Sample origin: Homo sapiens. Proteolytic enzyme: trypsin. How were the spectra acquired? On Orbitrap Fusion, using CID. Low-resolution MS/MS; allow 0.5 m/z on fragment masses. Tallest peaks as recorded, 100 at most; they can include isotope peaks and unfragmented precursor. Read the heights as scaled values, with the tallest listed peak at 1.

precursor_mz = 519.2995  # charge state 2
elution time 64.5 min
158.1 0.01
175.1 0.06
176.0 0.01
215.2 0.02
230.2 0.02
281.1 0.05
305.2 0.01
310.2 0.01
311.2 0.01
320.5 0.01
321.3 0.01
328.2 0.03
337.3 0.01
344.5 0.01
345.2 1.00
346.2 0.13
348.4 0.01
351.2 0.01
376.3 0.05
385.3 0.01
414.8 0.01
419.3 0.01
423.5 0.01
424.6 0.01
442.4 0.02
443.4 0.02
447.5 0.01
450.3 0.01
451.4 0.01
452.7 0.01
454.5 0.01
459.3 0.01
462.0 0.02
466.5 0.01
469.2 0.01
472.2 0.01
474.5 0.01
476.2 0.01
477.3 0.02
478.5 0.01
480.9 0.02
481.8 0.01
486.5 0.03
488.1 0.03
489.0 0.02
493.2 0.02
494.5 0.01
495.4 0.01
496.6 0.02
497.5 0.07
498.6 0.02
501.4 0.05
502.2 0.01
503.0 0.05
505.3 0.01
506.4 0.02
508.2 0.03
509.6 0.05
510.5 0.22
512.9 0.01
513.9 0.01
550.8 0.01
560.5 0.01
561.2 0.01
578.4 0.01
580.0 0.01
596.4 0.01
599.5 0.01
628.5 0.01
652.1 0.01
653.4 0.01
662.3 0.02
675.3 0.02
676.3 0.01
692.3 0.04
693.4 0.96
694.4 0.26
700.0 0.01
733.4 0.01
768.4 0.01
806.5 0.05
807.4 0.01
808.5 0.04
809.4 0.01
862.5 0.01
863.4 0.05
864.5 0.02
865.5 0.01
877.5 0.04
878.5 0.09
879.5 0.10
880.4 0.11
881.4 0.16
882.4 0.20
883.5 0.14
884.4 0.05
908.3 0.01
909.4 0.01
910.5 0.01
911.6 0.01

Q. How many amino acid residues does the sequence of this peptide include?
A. 7 residues in total.

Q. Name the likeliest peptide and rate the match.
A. [TMTpro]-ATTDLGR (confidence 98%)

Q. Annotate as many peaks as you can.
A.
175.1 → y1
281.1 → y5^2
328.2 → y3-17
345.2 → y3
376.3 → b1
477.3 → b2
478.5 → b2+i
510.5 → precursor-18^2
693.4 → b4
694.4 → b4+i
806.5 → b5
807.4 → b5+i
863.4 → b6
864.5 → b6+i

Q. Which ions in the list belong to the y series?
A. y1, y3 and y5.

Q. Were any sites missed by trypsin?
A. The peptide contains none.